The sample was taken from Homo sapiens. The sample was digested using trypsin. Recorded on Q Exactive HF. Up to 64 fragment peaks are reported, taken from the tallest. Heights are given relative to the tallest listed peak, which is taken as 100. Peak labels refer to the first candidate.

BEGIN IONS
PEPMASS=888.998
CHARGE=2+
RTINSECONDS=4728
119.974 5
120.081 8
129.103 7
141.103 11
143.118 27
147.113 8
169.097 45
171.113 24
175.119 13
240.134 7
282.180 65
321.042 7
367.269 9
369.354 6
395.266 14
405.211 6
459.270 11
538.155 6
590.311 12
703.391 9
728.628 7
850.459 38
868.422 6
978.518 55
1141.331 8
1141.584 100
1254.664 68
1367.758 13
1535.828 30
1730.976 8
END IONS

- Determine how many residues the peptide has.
  The peptide is 16 residues long.

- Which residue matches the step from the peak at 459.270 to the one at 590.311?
  They sit 131.041 apart, and that matches methionine (M) (residue mass 131.040).

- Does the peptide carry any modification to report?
  No.

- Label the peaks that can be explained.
  175.119: y1 | 459.270: y4 | 590.311: y5 | 703.391: y6 | 850.459: y7 | 978.518: y8 | 1141.584: y9 | 1254.664: y10 | 1367.758: y11 | 1535.828: y13 | 171.113: b2 | 143.118: a2 | 141.103: AP-CO internal | 169.097: AP internal | 240.134: APA internal | 282.180: LAP internal | 395.266: PALL internal | 405.211: LYQ internal | 120.081: immonium F

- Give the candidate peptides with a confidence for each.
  {"GLAPALLYQFLMNGIR": "99%"}

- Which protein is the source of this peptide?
  Solute carrier family 25 member 35 (SLC25A35, Q3KQZ1), residues 65 to 80.

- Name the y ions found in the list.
  y1, y4, y5, y6, y7, y8, y9, y10, y11 and y13.

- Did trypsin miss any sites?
  No site was missed.

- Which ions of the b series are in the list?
  b2.